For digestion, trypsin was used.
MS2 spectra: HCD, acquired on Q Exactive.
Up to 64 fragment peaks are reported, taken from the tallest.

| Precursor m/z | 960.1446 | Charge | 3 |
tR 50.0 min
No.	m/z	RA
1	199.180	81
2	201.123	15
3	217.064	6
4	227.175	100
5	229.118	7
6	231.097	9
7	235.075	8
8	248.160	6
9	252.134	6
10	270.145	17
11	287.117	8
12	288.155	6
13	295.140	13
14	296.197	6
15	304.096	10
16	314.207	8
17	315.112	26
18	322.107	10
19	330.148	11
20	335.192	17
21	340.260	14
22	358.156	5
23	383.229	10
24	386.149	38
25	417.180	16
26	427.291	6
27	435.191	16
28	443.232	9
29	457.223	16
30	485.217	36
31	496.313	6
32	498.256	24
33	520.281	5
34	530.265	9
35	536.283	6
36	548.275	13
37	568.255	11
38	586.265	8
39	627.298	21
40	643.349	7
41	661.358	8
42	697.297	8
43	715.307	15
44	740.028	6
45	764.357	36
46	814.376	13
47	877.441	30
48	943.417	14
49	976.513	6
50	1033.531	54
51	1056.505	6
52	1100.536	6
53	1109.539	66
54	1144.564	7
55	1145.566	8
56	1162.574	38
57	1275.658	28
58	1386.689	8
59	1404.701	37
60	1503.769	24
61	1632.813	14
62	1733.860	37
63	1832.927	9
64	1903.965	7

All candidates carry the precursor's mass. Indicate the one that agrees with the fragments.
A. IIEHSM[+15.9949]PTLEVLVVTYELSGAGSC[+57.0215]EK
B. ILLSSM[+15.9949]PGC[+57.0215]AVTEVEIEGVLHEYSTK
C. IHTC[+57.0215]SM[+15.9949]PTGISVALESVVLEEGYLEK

Best fit: B
Count of matched b and y ions: 1 for A, 22 for B and 0 for C.

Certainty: 99%
Peak labels:
- 227.175: b2
- 199.180: a2
- 1109.539: y20^2
- 1033.531: y9
- 386.149: internal PGC[+57.0215]A
- 1162.574: y10
- 1404.701: y12
- 1733.860: y15
- 485.217: internal PGC[+57.0215]AV
- 764.357: y6
- 877.441: y7
- 1275.658: y11
- 315.112: internal PGC[+57.0215]
- 498.256: y4
- 1503.769: y13
- 627.298: y5
- 270.145: internal LSS-H2O
- 335.192: y3
- 435.191: internal LSSM[+15.9949]
- 201.123: internal LS
- 1632.813: y14
- 340.260: b3
- 304.096: internal SSM[+15.9949]-H2O
- 322.107: internal SSM[+15.9949]
- 1832.927: y16
- 231.097: internal TE
- 1386.689: y12-H2O
- 314.207: internal LLS
- 235.075: internal SM[+15.9949]
- 586.265: internal PGC[+57.0215]AVT
- 1145.566: b11
- 661.358: b6
- 1144.564: y10-H2O
- 1903.965: y17
- 229.118: internal EV
- 643.349: b6-H2O
- 296.197: internal LLS-H2O
- 1100.536: y20-H2O^2
- 217.064: internal SM[+15.9949]-H2O
- 427.291: b4
- 496.313: b5-H2O
- 248.160: y2
- 976.513: y8
- 288.155: internal LSS